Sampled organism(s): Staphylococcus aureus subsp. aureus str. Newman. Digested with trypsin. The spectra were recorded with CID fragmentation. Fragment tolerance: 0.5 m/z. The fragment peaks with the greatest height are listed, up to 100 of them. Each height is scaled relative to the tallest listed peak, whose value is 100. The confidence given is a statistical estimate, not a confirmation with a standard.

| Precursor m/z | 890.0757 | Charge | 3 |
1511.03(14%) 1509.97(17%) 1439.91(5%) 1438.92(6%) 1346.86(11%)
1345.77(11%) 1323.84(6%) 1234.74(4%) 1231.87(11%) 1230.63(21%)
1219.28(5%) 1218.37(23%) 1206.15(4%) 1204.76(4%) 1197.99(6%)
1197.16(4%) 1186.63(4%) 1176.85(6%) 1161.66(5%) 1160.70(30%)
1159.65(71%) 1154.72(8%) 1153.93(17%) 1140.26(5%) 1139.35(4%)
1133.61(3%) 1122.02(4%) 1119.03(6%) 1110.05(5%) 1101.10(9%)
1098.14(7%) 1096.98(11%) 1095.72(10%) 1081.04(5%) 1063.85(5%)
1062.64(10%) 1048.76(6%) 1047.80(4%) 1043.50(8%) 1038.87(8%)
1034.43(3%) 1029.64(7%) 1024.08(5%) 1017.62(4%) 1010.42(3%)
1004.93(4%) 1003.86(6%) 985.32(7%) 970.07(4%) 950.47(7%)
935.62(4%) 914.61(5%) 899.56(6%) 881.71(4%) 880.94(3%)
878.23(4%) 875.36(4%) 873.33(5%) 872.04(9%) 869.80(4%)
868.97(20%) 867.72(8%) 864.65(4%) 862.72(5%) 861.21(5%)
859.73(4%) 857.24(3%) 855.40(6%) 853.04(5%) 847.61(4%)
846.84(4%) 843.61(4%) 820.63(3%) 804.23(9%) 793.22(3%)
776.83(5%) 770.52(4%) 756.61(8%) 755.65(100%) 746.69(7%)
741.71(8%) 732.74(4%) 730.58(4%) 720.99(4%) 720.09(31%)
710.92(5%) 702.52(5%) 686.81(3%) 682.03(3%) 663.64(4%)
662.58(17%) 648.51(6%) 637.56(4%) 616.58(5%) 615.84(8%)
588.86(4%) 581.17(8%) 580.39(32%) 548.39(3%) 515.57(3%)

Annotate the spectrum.
770.52 [y_6] | 899.56 [y_7 +E] | 1062.64 [y_8 +Y] | 1159.65 [y_9 +P] | 580.39 [y_9^2] | 1230.63 [y_10 +A] | 1345.77 [y_11 +D] | 970.07 [y_16^2] | 1038.87 [y_17^2 +H] | 1197.16 [y_20^2 +DAM] | 843.61 [b_7] | 914.61 [b_8 +A] | 1029.64 [b_9 +D] | 1323.84 [b_11 +FF] | 662.58 [b_11^2] | 720.09 [b_12^2 +D] | 755.65 [b_13^2 +A] | 804.23 [b_14^2 +P] | 1096.98 [b_18^2] | 1153.93 [b_19^2 +L] | 1218.37 [b_20^2 +E] | 868.97 [y_14-H2O^2] | 1160.70 [y_9 isotope] | 1346.86 [y_11 isotope]

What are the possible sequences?
* FKDAMHLADFFDAPYEM[+15.9949]FLESK (confidence 99%)

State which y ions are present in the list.
y6, y7, y8, y9, y10, y11, y16, y17 and y20.

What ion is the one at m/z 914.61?
m/z 914.61 = b_8; the first 8 residues (FKDAMHLA), charge 1+.